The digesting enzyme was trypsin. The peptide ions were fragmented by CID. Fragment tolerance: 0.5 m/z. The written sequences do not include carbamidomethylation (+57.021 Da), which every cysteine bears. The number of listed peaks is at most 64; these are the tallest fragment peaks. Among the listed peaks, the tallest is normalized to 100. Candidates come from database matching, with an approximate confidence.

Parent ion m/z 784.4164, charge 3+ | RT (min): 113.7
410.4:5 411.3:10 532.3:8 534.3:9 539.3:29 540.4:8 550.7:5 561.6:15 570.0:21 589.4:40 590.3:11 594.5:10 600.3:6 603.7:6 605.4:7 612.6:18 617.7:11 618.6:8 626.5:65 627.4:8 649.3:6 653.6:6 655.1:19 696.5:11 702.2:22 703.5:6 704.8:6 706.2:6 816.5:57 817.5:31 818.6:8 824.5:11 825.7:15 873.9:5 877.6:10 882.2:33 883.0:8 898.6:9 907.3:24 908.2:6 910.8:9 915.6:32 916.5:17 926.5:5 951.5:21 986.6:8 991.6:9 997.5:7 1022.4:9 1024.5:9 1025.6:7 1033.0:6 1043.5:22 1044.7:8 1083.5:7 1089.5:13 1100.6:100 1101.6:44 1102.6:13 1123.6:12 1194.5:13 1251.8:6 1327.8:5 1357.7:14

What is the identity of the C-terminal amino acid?
Arginine (R)

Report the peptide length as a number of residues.
Peptide length = 22 residues.

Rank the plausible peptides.
- KPALEPQIM[Oxidation]NIGGAVNIGDEIR - 99%

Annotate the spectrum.
b4 410.4
y4 532.3
b5 539.3
b5 13C 540.4
b10(2+) 570.0
y5 589.4
y5 13C 590.3
b11(2+) 626.5
b12(2+) 655.1
y7 816.5
y7 13C 817.5
b16(2+) 825.7
b8 877.6
b17(2+) 882.2
y17(2+) 907.3
b18(2+) 910.8
y8 915.6
y8 13C 916.5
y9 986.6
b9 1024.5
y10 1043.5
y10 13C 1044.7
y11-NH3 1083.5
b21(2+) 1089.5
y11 1100.6
y11 13C 1101.6
b11 1251.8
y13 1327.8